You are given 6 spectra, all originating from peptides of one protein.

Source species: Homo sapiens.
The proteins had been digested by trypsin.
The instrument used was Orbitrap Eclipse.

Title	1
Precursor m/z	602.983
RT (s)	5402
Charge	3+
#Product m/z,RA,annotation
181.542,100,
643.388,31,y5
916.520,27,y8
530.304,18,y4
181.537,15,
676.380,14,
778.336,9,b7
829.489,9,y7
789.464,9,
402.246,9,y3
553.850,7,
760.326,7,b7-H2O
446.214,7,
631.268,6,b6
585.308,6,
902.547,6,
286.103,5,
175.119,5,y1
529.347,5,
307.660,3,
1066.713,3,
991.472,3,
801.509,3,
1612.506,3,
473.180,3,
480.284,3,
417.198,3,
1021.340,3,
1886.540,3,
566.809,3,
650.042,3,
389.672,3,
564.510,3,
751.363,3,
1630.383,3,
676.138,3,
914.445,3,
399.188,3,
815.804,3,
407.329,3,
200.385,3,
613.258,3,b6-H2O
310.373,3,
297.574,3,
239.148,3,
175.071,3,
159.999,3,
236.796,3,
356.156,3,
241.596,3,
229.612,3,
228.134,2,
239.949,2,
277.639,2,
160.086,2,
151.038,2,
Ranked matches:
1) ESASQQFLSSVIQNLR	near certain

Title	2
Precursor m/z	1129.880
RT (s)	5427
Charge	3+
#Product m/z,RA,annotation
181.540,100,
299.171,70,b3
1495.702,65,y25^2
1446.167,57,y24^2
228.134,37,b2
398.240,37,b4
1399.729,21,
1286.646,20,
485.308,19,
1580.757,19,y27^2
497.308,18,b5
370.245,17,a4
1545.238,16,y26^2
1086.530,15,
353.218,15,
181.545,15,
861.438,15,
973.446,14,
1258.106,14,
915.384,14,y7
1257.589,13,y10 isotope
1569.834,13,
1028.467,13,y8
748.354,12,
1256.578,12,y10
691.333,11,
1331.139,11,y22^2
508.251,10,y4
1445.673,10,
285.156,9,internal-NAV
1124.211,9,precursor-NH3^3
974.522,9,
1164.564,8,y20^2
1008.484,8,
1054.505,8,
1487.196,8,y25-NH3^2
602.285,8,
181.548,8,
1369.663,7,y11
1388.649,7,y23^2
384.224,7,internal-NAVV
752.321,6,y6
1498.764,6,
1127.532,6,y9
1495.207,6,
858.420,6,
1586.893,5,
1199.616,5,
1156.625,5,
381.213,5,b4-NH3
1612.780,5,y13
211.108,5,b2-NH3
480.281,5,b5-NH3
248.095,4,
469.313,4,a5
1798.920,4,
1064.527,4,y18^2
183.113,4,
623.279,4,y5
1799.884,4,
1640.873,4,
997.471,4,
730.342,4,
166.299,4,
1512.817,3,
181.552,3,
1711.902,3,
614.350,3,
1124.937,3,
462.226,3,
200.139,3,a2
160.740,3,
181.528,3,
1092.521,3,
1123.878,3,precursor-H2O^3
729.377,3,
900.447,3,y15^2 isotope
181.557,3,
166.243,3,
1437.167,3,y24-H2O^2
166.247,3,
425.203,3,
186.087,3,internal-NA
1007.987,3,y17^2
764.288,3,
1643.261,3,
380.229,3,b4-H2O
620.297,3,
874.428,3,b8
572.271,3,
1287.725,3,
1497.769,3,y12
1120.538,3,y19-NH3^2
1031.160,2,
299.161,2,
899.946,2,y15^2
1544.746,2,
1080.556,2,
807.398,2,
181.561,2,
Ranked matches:
1) LNAVVN(deam)DFWAEISESVDKIEVLYEDEGFR	near certain

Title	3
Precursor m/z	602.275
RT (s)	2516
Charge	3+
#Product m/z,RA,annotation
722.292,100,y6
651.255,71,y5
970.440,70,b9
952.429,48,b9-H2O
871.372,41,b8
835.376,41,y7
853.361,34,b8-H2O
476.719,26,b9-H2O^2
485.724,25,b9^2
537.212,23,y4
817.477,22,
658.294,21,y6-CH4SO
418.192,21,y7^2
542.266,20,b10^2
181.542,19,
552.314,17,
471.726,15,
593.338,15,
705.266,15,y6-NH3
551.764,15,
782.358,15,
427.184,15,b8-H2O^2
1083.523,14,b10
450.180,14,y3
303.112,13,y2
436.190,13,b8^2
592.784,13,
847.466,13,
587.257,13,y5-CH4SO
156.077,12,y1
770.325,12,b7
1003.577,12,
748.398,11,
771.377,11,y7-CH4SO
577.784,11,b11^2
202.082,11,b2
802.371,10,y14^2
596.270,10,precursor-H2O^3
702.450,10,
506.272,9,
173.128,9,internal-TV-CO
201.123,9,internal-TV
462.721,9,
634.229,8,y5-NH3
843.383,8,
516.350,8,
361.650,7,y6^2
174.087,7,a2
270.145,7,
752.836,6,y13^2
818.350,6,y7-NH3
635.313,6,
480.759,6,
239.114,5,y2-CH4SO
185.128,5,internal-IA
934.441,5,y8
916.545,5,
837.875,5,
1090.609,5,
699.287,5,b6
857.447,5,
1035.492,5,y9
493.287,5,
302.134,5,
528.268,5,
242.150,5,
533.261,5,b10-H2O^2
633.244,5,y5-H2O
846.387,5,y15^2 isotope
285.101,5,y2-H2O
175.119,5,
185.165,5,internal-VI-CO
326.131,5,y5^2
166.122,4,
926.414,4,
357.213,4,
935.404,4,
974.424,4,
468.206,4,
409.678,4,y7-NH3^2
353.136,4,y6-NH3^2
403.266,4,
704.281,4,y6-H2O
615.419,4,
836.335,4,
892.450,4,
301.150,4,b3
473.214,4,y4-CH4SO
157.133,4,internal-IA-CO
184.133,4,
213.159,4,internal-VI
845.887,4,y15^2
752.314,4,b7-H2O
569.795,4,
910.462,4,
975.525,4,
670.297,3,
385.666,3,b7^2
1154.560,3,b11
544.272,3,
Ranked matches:
1) NSVC(cam)HTATVIANSFM(ox)H	near certain

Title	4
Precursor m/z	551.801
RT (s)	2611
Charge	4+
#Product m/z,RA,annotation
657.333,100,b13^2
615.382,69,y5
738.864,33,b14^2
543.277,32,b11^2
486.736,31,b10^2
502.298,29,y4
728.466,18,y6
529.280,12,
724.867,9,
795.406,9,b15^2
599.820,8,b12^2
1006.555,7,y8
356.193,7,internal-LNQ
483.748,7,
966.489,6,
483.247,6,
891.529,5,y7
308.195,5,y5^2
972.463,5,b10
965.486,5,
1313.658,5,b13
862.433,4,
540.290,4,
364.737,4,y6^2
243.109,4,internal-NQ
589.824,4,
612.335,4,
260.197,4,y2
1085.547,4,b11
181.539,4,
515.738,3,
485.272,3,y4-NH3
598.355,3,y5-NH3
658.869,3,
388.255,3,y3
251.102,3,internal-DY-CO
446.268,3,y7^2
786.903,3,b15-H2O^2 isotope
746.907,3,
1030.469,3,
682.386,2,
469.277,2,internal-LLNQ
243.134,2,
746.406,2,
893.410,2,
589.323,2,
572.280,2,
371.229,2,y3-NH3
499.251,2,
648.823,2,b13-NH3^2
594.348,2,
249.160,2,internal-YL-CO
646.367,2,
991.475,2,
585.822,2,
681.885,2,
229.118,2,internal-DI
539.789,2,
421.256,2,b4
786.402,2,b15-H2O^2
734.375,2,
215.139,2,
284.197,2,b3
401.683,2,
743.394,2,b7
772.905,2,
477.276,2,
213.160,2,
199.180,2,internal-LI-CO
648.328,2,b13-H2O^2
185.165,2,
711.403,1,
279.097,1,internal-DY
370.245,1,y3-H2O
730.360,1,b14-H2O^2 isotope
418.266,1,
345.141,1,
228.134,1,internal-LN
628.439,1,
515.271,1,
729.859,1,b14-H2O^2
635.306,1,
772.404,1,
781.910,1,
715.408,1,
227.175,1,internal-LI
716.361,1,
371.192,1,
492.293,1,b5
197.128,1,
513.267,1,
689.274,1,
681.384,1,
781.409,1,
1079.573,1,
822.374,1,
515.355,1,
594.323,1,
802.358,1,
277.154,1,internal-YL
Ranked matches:
1) GLIHANHGGDIIDYLLNQLK	near certain

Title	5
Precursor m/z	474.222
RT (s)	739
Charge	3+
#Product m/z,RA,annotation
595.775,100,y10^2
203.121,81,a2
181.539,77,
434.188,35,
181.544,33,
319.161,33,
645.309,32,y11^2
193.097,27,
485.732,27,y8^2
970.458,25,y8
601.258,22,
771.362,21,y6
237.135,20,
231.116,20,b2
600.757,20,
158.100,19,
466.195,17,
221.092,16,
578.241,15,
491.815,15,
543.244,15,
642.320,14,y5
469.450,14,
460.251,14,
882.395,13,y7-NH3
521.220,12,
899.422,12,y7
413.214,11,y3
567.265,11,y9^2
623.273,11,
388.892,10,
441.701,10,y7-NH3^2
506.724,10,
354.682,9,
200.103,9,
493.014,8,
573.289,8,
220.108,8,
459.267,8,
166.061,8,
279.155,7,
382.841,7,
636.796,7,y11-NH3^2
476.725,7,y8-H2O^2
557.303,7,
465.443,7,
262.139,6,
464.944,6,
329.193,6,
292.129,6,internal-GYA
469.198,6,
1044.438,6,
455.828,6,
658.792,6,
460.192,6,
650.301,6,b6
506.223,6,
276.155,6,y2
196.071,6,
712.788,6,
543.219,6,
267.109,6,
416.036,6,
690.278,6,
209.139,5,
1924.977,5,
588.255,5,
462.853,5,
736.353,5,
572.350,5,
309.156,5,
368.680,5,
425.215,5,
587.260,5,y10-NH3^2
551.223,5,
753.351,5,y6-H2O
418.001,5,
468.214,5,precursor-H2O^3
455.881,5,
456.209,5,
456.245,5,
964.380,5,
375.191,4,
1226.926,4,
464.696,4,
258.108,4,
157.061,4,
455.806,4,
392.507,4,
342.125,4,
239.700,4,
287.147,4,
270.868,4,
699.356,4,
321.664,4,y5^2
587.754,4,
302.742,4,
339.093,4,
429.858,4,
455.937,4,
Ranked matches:
1) MVGYAQETQHEK	near certain

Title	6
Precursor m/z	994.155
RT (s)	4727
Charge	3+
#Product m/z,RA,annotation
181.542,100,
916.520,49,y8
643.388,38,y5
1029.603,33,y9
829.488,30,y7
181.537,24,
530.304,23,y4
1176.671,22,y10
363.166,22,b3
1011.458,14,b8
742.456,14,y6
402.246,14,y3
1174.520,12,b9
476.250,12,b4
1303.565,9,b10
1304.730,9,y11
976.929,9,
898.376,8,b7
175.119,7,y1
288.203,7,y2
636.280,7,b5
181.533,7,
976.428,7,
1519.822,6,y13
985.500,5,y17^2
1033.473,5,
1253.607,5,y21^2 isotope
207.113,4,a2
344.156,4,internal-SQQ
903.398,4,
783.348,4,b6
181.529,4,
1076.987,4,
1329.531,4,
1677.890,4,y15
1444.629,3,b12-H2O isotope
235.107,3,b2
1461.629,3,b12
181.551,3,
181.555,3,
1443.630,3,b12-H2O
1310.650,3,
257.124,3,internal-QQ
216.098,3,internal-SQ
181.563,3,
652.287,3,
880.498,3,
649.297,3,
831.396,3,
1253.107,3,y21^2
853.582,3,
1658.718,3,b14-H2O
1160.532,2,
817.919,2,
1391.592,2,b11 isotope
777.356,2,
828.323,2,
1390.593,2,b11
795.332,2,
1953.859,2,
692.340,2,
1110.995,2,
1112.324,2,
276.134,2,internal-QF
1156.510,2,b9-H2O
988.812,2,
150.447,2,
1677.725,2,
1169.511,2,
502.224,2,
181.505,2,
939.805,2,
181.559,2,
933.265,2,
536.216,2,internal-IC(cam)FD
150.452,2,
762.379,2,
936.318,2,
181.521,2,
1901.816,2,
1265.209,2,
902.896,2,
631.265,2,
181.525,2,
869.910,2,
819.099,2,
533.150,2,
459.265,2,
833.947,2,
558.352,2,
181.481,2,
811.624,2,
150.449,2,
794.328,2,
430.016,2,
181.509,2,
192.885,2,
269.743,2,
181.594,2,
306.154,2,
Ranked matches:
1) AYQIC(cam)FDLYESASQQFLSSVIQNLR	near certain

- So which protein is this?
  26S proteasome non-ATPase regulatory subunit 1 (PSMD1, Q99460).

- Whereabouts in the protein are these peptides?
  LNAVVNDFWAEISESVDKIEVLYEDEGFR (27-55), AYQICFDLYESASQQFLSSVIQNLR (245-269), ESASQQFLSSVIQNLR (254-269), NSVCHTATVIANSFMH (362-377), GLIHANHGGDIIDYLLNQLK (447-466), MVGYAQETQHEK (532-543).

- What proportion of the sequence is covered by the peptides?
  11% (102 of 953 residues).